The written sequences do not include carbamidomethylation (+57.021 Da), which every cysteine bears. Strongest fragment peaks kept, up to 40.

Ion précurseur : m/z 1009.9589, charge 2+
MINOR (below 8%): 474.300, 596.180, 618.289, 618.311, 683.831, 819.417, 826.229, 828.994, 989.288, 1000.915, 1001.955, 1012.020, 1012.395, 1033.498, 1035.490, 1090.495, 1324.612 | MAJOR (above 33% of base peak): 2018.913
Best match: YEMTGISFGDTAKPVCDK (confidence 60%)
Annotation: [(2018.913, "precursor"), (618.289, "y(5)"), (1324.612, "y(12)"), (1033.498, "y(9)")]

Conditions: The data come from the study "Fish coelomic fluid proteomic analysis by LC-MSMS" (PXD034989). Proteins were subjected to digestion with trypsin. The measurements were made on timsTOF Pro.